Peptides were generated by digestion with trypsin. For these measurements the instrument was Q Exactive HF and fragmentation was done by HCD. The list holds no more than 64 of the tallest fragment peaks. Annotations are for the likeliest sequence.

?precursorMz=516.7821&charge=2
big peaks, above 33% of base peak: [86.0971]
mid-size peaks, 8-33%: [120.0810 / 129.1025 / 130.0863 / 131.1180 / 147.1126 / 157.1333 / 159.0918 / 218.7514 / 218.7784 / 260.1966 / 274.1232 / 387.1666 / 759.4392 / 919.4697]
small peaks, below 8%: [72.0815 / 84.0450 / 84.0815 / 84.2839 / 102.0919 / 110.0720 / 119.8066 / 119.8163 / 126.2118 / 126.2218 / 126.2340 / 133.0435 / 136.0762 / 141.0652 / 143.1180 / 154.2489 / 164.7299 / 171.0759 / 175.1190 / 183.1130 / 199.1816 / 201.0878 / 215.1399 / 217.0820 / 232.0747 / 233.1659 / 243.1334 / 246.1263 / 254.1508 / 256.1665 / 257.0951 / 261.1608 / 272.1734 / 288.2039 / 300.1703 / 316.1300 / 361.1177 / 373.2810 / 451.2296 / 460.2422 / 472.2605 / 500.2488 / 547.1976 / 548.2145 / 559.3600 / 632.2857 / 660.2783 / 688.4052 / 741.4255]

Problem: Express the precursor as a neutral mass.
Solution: 1031.550 Da, calculated as (m/z − 1.00728) × 2.

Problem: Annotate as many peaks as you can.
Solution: 147.11 y1; 260.20 y2; 373.28 y3; 559.36 y4; 688.41 y5; 759.44 y6; 919.47 y7; 460.24 y7(2+); 274.12 b2; 660.28 b5; 129.10 y1-H2O; 130.09 y1-NH3; 741.43 y6-H2O; 451.23 y7-H2O(2+); 246.13 a2; 632.29 a5; 201.09 internal AE; 232.07 internal C[+57.0215]A; 272.17 internal WI-CO; 300.17 internal WI; 316.13 internal EW; 361.12 internal C[+57.0215]AE; 387.17 internal AEW; 500.25 internal AEWI; 547.20 internal C[+57.0215]AEW; 84.05 E-H2O immonium; 84.08 K-NH3 immonium; 86.10 L/I immonium; 133.04 C(cam) immonium; 159.09 W immonium

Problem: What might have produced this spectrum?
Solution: LC[+57.0215]AEWIIK (very high)

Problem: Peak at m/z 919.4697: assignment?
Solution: The signal at m/z 919.4697 corresponds to y7, namely the last 7 residues (CAEWIIK), charge 1+.

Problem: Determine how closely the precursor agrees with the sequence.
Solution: The calculated m/z equals 516.7810; accordingly, the error equals +2.2 ppm.

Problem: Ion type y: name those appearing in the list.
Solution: y1, y2, y3, y4, y5, y6 and y7.

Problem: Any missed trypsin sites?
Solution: No site was missed.